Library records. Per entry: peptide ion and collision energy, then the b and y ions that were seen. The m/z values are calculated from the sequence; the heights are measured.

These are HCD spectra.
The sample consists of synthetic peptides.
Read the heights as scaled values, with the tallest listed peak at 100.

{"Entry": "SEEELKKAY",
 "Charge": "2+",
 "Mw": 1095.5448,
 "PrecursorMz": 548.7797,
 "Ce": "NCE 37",
 "mz_values": [182.081, 217.082, 253.118, 311.700, 346.124, 376.221, 381.213, 422.724, 440.742, 458.243, 475.167, 505.264, 509.308, 588.251, 622.392, 716.346, 751.435, 844.441, 880.477, 915.478, 1009.520],
 "intensity_values": [47, 100, 17, 3, 23, 2, 46, 4, 12, 6, 19, 7, 29, 4, 15, 1, 11, 5, 14, 5, 1],
 "assignment": ["y1", "b2", "y2", "y5^2", "b3", "y6^2", "y3", "b7^2", "y7^2", "b8^2", "b4", "y8^2", "y4", "b5", "y5", "b6", "y6", "b7", "y7", "b8", "y8"]}

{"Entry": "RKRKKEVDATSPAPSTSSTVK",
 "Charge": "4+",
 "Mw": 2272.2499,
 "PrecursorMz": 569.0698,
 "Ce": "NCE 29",
 "mz_values": [147.113, 246.181, 347.229, 371.228, 403.716, 404.911, 433.921, 434.261, 439.235, 463.306, 466.272, 487.761, 489.951, 520.820, 522.302, 531.277, 551.313, 556.338, 606.862, 622.341, 650.378, 698.905, 709.373, 734.423, 806.425, 877.463, 974.515],
 "intensity_values": [2, 1, 1, 1, 100, 2, 15, 10, 2, 1, 20, 12, 19, 10, 2, 2, 1, 3, 8, 10, 60, 2, 18, 97, 77, 5, 4],
 "assignment": ["y1", "y2", "y3", "b9^3", "y8^2", "b10^3", "b11^3", "y4", "y9^2", "b7^2", "b12^3", "y10^2", "b13^3", "b8^2", "b14^3", "y11^2", "b15^3", "b9^2", "b10^2", "y6", "b11^2", "b12^2", "y7", "b13^2", "y8", "y9", "y10"]}

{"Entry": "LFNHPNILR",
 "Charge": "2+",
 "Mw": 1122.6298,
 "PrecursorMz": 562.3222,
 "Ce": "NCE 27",
 "mz_values": [175.119, 261.160, 288.203, 375.224, 401.287, 432.246, 505.780, 512.262, 515.330, 609.314, 612.383, 723.357, 749.442, 836.441, 863.485, 949.525, 1010.553],
 "intensity_values": [20, 11, 3, 19, 1, 42, 27, 20, 4, 1, 100, 1, 20, 4, 20, 6, 1],
 "assignment": ["y1", "b2", "y2", "y6^2", "y3", "y7^2", "y8^2", "b4", "y4", "b5", "y5", "b6", "y6", "b7", "y7", "b8", "y8"]}

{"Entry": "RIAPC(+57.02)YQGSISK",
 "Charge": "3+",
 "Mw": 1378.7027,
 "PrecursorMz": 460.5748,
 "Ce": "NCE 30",
 "mz_values": [147.113, 219.645, 234.145, 270.192, 299.660, 310.174, 341.230, 347.229, 391.706, 434.261, 438.282, 473.732, 491.282, 520.247, 598.313, 619.341, 761.376, 782.404, 942.435, 1033.488],
 "intensity_values": [10, 4, 31, 6, 4, 1, 100, 7, 1, 5, 10, 2, 60, 4, 77, 25, 15, 25, 3, 1],
 "assignment": ["y1", "b4^2", "y2", "b2", "b5^2", "y6^2", "b3", "y3", "y7^2", "y4", "b4", "b8^2", "y5", "y9^2", "b5", "y6", "b6", "y7", "y8", "b9"]}

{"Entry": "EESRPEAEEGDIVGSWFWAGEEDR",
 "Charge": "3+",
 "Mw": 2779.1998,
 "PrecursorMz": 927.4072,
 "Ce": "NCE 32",
 "mz_values": [175.119, 259.092, 290.146, 419.188, 502.226, 548.231, 598.262, 605.253, 615.249, 676.290, 799.358, 862.369, 928.401, 1009.437, 1057.443, 1195.517, 1229.492, 1282.549, 1339.570, 1342.576, 1438.639, 1441.644, 1498.666, 1585.698],
 "intensity_values": [39, 6, 14, 11, 9, 7, 6, 61, 17, 48, 7, 73, 15, 67, 8, 21, 100, 15, 64, 27, 14, 8, 10, 8],
 "assignment": ["y1", "b2", "y2", "y3", "b4", "y4", "y9^2", "y5", "b11^2", "y6", "b7", "y7", "b8", "y8", "b9", "y9", "b11", "y10", "y11", "b12", "y12", "b13", "b14", "b15"]}

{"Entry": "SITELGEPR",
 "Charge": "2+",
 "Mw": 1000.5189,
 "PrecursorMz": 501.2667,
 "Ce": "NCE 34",
 "mz_values": [175.119, 201.123, 272.172, 302.171, 401.209, 401.214, 458.236, 571.320, 601.319, 700.362, 801.410],
 "intensity_values": [80, 64, 60, 8, 8, 8, 67, 69, 15, 36, 100],
 "assignment": ["y1", "b2", "y2", "b3", "y7^2", "y3", "y4", "y5", "b6", "y6", "y7"]}

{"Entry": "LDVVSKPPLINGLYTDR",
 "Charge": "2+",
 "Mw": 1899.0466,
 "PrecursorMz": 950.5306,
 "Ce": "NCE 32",
 "mz_values": [175.119, 229.118, 328.187, 427.255, 514.287, 581.317, 629.843, 724.362, 737.407, 739.435, 838.405, 951.489, 1161.626, 1258.679, 1386.774, 1473.806],
 "intensity_values": [5, 8, 29, 4, 2, 2, 25, 2, 2, 2, 3, 3, 12, 100, 4, 10],
 "assignment": ["y1", "b2", "b3", "b4", "b5", "y10^2", "y11^2", "y6", "y13^2", "b7", "y7", "y8", "y10", "y11", "y12", "y13"]}

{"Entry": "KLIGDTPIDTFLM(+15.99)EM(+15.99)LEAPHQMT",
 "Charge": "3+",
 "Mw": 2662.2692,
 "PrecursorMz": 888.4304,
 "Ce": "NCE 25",
 "mz_values": [120.066, 242.186, 355.270, 516.224, 527.319, 527.793, 613.276, 628.366, 684.313, 731.387, 731.822, 795.908, 813.356, 838.503, 869.426, 926.440, 953.530, 1054.578, 1201.646, 1314.730, 1349.553],
 "intensity_values": [14, 15, 11, 42, 10, 20, 100, 31, 97, 19, 22, 29, 35, 14, 27, 53, 21, 22, 43, 25, 21],
 "assignment": ["y1", "b2", "b3", "y4", "b5", "b10^2", "y5", "b6", "y6", "b13^2", "y12^2", "b14^2", "y7", "b8", "b15^2", "y8", "b9", "b10", "b11", "b12", "y11"]}

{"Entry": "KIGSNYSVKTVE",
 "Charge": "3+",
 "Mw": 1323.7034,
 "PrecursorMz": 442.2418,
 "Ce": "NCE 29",
 "mz_values": [148.060, 242.186, 247.129, 348.177, 375.693, 386.240, 476.271, 500.283, 539.798, 575.340, 662.372, 663.346, 750.378, 849.446],
 "intensity_values": [100, 11, 3, 5, 3, 5, 36, 55, 11, 49, 40, 26, 4, 9],
 "assignment": ["y1", "b2", "y2", "y3", "b7^2", "b4", "y4", "b5", "b10^2", "y5", "y6", "b6", "b7", "b8"]}

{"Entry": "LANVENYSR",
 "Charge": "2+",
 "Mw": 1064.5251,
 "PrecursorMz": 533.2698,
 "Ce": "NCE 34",
 "mz_values": [175.119, 185.128, 262.151, 299.171, 384.188, 398.240, 425.214, 441.209, 539.257, 668.300, 767.368, 881.411, 952.448],
 "intensity_values": [13, 38, 8, 31, 2, 3, 10, 1, 46, 100, 46, 87, 40],
 "assignment": ["y1", "b2", "y2", "b3", "y6^2", "b4", "y3", "y7^2", "y4", "y5", "y6", "y7", "y8"]}

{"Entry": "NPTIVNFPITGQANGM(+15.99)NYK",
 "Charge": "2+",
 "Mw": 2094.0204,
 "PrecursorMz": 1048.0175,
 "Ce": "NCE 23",
 "mz_values": [212.103, 313.151, 424.219, 426.235, 525.303, 628.276, 639.346, 742.319, 786.414, 813.356, 891.946, 942.470, 990.996, 996.551, 998.436, 1099.484, 1309.620, 1456.689, 1570.732, 1669.800],
 "intensity_values": [6, 4, 3, 22, 27, 4, 23, 4, 50, 6, 3, 11, 22, 5, 21, 18, 100, 24, 19, 15],
 "assignment": ["b2", "b3", "y3", "b4", "b5", "y5", "b6", "y6", "b7", "y7", "y16^2", "y17^2", "y18^2", "b9", "y9", "y10", "y12", "y13", "y14", "y15"]}

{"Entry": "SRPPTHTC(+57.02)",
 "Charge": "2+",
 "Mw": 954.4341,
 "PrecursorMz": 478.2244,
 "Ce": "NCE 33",
 "mz_values": [179.048, 244.140, 280.096, 338.680, 356.658, 389.204, 417.155, 518.203, 539.294, 615.255, 676.353, 712.308, 777.400],
 "intensity_values": [75, 58, 100, 62, 16, 84, 15, 3, 72, 10, 78, 67, 4],
 "assignment": ["y1", "b2", "y2", "b6^2", "y6^2", "b7^2", "y3", "y4", "b5", "y5", "b6", "y6", "b7"]}